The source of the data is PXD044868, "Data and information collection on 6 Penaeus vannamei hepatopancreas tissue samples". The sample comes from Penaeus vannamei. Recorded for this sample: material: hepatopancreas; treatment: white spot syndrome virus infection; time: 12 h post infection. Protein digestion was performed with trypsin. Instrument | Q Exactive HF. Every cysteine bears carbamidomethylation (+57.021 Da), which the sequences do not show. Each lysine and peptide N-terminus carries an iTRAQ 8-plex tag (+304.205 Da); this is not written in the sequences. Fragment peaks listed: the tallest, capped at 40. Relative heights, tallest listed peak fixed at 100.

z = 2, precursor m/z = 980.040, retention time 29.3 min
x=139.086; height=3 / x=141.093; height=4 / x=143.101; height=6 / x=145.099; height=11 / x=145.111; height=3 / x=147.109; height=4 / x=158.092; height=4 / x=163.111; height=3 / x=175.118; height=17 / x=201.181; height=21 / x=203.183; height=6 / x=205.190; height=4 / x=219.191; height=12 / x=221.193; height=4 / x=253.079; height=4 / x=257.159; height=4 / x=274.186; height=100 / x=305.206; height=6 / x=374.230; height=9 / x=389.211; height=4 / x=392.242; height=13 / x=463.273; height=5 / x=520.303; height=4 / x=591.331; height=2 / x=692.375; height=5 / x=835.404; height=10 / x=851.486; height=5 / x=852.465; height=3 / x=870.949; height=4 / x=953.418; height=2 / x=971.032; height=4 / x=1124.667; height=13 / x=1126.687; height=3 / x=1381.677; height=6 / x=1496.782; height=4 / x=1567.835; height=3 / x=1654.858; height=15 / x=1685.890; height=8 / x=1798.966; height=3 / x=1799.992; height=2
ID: SAGAEDKGFVDVR
Assignment confidence: near certain, 99%
Modified residues: only the fixed ones; Monoisotopic mass: 1958.0683 Da; Matched intensity: 58%; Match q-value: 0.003; Protein match: Cathepsin L (C7M84_020038, A0A423SD78); Location: 275-287; Species: Penaeus vannamei
Peaks accounted for:
y1-NH3 158.09
y1 175.12
y2-NH3 257.16
y2 274.19
y3 389.21
b1 392.24
b2 463.27
b3 520.30
b4 591.33
y6 692.38
b6 835.40
parent-H2O 2+ 971.03
y7 1124.67
y11 1496.78
y12 1567.84
b11 1685.89